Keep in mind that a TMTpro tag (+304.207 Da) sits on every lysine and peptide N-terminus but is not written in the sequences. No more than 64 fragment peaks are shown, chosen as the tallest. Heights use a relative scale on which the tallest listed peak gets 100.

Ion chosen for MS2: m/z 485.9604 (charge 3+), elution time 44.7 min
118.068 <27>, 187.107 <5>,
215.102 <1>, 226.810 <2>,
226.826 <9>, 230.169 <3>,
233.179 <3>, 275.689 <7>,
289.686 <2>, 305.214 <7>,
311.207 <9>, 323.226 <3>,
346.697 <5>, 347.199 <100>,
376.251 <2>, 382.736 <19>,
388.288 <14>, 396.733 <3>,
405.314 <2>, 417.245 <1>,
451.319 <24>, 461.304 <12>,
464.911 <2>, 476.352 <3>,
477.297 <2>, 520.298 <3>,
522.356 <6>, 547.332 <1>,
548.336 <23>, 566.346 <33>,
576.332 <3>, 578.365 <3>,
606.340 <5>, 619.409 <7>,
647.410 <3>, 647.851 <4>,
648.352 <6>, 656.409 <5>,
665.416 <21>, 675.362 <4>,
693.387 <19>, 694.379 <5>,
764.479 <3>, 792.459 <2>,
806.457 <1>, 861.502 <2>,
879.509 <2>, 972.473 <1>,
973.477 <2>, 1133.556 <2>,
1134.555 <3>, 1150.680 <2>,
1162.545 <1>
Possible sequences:
1. ATESIQAK, probability 0.90
Elemental formula: C51[13C]14H112N12[15N]4O20; Precursor mass error: +0.3 ppm; Explained intensity: 12%; Cleavages seen: 6 of 7; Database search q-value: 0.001; Neutral mass: 1454.859 Da; Order not fixed by the main ion series: S4-I5
Annotation: intact tag at 305.21, b1 at 376.25, y1 at 451.32, b2 at 477.30, y2 at 522.36, b3 at 606.34, b4-H2O at 675.36, b5 at 806.46

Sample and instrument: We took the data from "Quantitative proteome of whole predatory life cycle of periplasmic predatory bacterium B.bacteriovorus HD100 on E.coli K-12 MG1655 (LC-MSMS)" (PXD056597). Source organism: Bdellovibrio bacteriovorus HD100. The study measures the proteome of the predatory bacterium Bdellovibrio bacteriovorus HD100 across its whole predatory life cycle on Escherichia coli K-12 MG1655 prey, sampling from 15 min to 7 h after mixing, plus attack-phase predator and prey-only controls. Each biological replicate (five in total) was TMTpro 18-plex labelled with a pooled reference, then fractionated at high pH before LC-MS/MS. Recorded for this sample: strain: HD100 and K-12 MG1655; material: cell pellet; genotype: wild type; medium: Ca/HEPES buffer. The proteins underwent trypsin digestion. Instrument | Orbitrap Fusion Lumos.